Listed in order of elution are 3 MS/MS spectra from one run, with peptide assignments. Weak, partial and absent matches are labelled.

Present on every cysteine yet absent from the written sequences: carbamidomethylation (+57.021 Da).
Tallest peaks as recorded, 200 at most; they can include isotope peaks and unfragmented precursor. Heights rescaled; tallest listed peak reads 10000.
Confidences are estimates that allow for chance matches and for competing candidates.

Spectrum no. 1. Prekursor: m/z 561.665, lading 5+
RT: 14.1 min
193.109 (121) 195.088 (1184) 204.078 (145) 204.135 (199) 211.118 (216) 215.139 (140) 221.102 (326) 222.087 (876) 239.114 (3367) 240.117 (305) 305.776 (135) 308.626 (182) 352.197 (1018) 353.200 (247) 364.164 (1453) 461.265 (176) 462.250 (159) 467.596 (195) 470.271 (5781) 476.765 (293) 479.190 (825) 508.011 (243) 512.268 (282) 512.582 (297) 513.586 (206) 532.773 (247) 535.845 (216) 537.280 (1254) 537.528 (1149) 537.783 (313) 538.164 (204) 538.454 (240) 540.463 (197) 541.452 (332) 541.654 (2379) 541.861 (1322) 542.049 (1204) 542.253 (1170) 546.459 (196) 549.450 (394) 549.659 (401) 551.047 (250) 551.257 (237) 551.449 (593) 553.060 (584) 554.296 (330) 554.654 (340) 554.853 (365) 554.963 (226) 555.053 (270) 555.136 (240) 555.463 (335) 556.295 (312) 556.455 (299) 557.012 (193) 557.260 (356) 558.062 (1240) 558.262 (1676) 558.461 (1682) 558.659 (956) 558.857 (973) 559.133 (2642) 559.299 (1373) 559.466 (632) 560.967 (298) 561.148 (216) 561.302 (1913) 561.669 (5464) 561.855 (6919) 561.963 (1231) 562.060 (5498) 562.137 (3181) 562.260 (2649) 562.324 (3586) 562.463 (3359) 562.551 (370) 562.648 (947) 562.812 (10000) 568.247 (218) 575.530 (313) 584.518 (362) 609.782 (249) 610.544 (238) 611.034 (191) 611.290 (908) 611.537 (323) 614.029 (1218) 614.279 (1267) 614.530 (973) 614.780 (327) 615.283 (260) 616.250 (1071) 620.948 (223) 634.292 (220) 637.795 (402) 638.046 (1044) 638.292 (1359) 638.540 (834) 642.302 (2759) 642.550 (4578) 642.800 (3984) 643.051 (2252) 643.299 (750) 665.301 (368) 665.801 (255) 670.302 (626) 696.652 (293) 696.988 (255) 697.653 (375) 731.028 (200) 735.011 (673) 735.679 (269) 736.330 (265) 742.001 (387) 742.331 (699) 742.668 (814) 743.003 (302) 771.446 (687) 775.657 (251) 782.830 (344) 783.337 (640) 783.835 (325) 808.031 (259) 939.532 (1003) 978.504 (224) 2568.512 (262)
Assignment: THLTQHQRTHSGERPYVCHDCGK
Estimated confidence: very likely
Also possible: none close
Peaks accounted for: 204.135 y2; 211.118 a2; 221.102 b2-H2O; 239.114 b2; 240.117 b2 iso1; 308.626 y5 2+; 352.197 b3; 353.200 b3 iso1; 364.164 y3; 479.190 y4; 541.452 y22 5+; 558.062 precursor-H2O 5+; 558.262 precursor-NH3 5+; 558.461 precursor-NH3 5+ iso1; 558.659 precursor-NH3 5+ iso2; 558.857 precursor-NH3 5+ iso3; 616.250 y5; 742.001 y18 3+; 742.331 y18 3+ iso1; 742.668 y18 3+ iso2; 743.003 y18 3+ iso3; 782.830 y13 2+; 783.337 y13 2+ iso1; 783.835 y13 2+ iso2

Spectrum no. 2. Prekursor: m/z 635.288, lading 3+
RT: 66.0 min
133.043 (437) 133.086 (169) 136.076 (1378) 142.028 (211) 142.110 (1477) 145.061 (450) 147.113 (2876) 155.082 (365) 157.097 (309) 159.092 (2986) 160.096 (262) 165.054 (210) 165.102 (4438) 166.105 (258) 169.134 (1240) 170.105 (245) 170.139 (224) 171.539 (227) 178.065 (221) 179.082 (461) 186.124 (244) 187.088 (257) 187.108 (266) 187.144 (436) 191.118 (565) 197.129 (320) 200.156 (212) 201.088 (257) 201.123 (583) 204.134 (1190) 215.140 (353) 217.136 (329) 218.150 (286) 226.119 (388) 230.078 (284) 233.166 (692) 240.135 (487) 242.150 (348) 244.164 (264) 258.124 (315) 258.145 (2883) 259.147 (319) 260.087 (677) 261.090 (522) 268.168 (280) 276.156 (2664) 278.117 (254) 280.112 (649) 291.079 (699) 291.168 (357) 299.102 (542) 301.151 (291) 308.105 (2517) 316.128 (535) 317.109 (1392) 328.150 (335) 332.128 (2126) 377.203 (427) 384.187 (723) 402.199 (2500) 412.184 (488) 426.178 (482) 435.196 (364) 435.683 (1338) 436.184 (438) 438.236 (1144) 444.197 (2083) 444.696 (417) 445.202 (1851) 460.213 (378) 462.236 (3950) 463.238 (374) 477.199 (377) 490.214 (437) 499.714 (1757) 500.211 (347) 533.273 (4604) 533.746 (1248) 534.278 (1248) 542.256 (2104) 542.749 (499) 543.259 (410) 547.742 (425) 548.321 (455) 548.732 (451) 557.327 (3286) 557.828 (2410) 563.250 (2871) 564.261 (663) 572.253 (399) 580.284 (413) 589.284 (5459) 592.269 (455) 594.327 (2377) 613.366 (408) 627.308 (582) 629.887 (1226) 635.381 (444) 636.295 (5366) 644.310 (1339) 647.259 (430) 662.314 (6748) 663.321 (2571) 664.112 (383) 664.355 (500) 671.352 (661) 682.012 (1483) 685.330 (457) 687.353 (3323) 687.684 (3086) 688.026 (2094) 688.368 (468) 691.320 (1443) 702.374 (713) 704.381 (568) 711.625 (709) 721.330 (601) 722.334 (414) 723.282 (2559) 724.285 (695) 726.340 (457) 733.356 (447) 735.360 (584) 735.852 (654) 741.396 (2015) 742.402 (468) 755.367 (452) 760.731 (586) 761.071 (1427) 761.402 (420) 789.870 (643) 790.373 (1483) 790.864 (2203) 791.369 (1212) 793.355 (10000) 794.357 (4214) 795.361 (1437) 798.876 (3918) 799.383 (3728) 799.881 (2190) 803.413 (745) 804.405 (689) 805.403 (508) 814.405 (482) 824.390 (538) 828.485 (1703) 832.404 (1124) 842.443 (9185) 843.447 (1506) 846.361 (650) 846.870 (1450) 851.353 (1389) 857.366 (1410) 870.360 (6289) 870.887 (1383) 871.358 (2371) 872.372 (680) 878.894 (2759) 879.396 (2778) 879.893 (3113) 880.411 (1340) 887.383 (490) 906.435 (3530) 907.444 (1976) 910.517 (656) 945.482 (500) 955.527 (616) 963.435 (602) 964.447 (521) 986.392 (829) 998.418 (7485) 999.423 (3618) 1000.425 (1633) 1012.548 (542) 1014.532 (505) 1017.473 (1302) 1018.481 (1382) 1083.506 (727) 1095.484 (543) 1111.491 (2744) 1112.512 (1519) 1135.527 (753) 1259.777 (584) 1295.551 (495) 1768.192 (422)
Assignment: FCQRYDQLMEAWEK
Estimated confidence: near certain
Also possible: none close
Peaks accounted for: 133.043 C(cam) immonium; 136.076 Y immonium; 147.113 y1; 159.092 W immonium; 160.096 W immonium iso1; 201.088 int EA; 242.150 int QL; 258.124 int AW; 258.145 y2-H2O; 259.147 y2-H2O iso1; 261.090 int ME; 276.156 y2; 280.112 a2; 308.105 b2; 316.128 int WE; 332.128 int MEA; 435.683 b6 2+; 436.184 b6 2+ iso1; 445.202 int CQR; 462.236 y3; 463.238 y3 iso1; 499.714 b7 2+; 500.211 b7 2+ iso1; 533.273 y4; 534.278 y4 iso1; 547.742 b8-NH3 2+; 592.269 b4; 644.310 y5-H2O; 662.314 y5; 663.321 y5 iso1; 726.340 y11-NH3 2+; 789.870 y12-H2O 2+; 790.373 y12-NH3 2+; 793.355 y6; 794.357 y6 iso1; 795.361 y6 iso2; 798.876 y12 2+; 799.383 y12 2+ iso1; 799.881 y12 2+ iso2; 870.360 b6; 871.358 b6 iso1; 878.894 y13 2+; 879.396 y13 2+ iso1; 879.893 y13 2+ iso2; 906.435 y7; 907.444 y7 iso1; 998.418 b7; 999.423 b7 iso1; 1000.425 b7 iso2; 1017.473 y8-NH3; 1018.481 y8-NH3 iso1; 1083.506 a8; 1111.491 b8; 1295.551 y10-NH3

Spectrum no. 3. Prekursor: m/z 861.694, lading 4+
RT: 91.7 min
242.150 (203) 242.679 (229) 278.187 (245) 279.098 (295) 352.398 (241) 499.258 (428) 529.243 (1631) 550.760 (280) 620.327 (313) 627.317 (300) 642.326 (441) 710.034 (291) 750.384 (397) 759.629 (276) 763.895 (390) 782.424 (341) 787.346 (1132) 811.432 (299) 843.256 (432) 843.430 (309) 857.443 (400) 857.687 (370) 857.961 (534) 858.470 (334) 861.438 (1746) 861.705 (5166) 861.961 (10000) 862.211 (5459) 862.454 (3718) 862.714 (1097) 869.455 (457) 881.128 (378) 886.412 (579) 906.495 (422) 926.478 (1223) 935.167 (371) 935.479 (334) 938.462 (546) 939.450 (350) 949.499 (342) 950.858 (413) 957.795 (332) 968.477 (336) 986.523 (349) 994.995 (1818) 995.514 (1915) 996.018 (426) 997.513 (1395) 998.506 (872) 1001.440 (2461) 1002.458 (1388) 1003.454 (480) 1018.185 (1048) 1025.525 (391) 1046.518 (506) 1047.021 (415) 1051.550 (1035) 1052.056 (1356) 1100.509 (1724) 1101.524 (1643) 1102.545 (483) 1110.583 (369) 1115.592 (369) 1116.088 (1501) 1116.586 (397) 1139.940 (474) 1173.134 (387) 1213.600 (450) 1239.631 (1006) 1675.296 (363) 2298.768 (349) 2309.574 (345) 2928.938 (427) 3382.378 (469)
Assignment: DYIHINIGALELSANHNILQIVDVCHDVEK as its M+1 isotope
Estimated confidence: toss-up
Also possible: DYIHINIGALELSAN[Deamidated]HNILQIVDVCHDVEK [long shot]; DYIHINIGALELSANHN[Deamidated]ILQIVDVCHDVEK [long shot]
Peaks accounted for for the first candidate: 242.150 int LQ; 279.098 b2; 499.258 b9 2+; 529.243 b4; 550.760 y9 2+; 620.327 b11 2+; 627.317 y5; 642.326 b5; 787.346 y6; 861.438 precursor 4+; 869.455 b7; 886.412 y7; 926.478 b8; 938.462 b17 2+; 986.523 b18-NH3 2+; 994.995 b18 2+; 997.513 b9; 1001.440 y8; 1051.550 b19 2+; 1052.056 b19 2+ iso1; 1100.509 y9; 1102.545 y19 2+; 1110.583 b10; 1115.592 b20 2+; 1116.088 b20 2+ iso1; 1116.586 b20 2+ iso2; 1213.600 y10; 1239.631 b11

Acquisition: The analysed material came from Homo sapiens. Digestion of the proteins employed trypsin. MS/MS fragmentation: HCD.